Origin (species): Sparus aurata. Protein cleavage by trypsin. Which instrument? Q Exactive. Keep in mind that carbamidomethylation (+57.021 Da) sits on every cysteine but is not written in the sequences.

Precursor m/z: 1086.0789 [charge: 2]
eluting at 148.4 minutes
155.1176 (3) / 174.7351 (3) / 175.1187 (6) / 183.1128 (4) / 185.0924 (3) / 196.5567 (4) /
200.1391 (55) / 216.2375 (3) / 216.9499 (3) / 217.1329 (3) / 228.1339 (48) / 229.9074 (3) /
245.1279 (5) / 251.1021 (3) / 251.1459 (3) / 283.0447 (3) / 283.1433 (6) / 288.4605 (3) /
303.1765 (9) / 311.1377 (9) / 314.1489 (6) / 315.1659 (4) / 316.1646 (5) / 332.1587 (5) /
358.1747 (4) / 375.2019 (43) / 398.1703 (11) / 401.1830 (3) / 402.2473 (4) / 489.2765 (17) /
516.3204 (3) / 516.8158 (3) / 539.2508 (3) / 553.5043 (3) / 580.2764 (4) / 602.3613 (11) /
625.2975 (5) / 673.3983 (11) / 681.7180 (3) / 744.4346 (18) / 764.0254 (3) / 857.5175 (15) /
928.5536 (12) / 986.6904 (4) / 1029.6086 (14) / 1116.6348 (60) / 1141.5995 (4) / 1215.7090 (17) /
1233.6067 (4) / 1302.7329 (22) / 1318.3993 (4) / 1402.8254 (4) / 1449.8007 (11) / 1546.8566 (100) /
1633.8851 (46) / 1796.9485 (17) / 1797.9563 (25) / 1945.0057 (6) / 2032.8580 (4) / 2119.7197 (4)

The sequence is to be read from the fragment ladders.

The precursor at m/z 1086.0789 with charge 2+ has a neutral mass of 2170.143 Da.

The y ladder begins at 19.018 (water plus a proton) and is read from the C-terminus:
y1 175.1187: +156.1009 = R
y? 303.1765: +128.0578 = perhaps Q, or A + G (order unknown)
y? 402.2473: +99.0708 = V
y? 489.2765: +87.0292 = S
y? 602.3613: +113.0848 = L/I
y? 673.3983: +71.0370 = A
y? 744.4346: +71.0363 = A
y? 857.5175: +113.0829 = L/I
y? 928.5536: +71.0361 = A
y? 1029.6086: +101.0550 = T
y? 1116.6348: +87.0262 = S
y? 1215.7090: +99.0742 = V
y? 1302.7329: +87.0239 = S
y? 1449.8007: +147.0678 = F
y? 1546.8566: +97.0559 = P
y? 1633.8851: +87.0285 = S
y? 1796.9485: +163.0634 = Y
Spacing between the final y ion and MH+: 374.20 = residues left unassigned

The b ladder begins at 1.007 (a proton) and is read from the N-terminus:
b2 228.1339: +227.1266 = perhaps A + R, or L/I + N, or Q + V (order unknown)
b3 375.2019: +147.0680 = F
b5 625.2975: +250.0956 = perhaps S + Y (order unknown)

Combined: {227.1266}FYSPFSVSTALAALSV{128.0578}R. These steps give only the mass of each gap. I and L are not distinguished.

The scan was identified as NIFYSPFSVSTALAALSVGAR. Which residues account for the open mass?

227.1266 = NI (calculated 227.127)
128.0578 = GA (calculated 128.059)
The peptide's calculated mass is 2170.142 Da.

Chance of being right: 0.99
Fragment ions: 175.1187 [y1]; 185.0924 [int. SP]; 200.1391 [a2]; 217.1329 [int. PF-CO]; 228.1339 [b2]; 245.1279 [int. PF]; 251.1021 [int. YS]; 283.1433 [int. FY-CO]; 303.1765 [y3]; 311.1377 [int. FY]; 314.1489 [int. SPF-H2O]; 315.1659 [int. SVGA]; 332.1587 [int. SPF]; 358.1747 [b3-NH3]; 375.2019 [b3]; 398.1703 [int. FYS]; 402.2473 [y4]; 489.2765 [y5]; 602.3613 [y6]; 625.2975 [b5]; 673.3983 [y7]; 744.4346 [y8]; 857.5175 [y9]; 928.5536 [y10]; 1029.6086 [y11]; 1116.6348 [y12]; 1215.7090 [y13]; 1302.7329 [y14]; 1449.8007 [y15]; 1546.8566 [y16]; 1633.8851 [y17]; 1796.9485 [y18]; 1797.9563 [y18 iso1]